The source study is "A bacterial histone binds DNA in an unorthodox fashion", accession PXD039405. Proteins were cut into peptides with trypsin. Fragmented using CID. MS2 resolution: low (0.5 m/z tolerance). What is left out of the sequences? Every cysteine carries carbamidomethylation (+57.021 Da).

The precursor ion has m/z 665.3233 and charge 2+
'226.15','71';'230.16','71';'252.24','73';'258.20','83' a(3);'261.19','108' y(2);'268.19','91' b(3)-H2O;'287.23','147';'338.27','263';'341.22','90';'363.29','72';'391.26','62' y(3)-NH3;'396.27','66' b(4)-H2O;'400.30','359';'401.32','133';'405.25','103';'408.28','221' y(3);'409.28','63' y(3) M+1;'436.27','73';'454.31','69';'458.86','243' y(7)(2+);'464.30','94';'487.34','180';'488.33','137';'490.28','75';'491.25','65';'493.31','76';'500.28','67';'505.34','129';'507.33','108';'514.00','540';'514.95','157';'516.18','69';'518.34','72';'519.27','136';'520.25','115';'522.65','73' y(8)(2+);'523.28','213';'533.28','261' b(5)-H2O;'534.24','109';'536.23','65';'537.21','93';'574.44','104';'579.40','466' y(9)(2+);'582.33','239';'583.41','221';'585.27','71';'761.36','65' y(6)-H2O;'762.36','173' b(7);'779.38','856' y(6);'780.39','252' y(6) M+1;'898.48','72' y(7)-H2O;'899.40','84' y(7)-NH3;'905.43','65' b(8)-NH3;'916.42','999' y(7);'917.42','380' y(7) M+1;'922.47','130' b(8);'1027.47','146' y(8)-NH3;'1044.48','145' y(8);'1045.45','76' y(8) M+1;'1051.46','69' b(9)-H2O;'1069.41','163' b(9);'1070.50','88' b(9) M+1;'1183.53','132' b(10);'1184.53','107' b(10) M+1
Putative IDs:
* ATLQHNPCFNK - 95%
PTMs: only the fixed ones; Chemical formula: C57H88N18O17S; Calculated monoisotopic mass: 1328.6296 Da; Intensity explained: 55%; Organism: Bdellovibrio bacteriovorus; Stretches of unproven order: A1-T2, N6-P7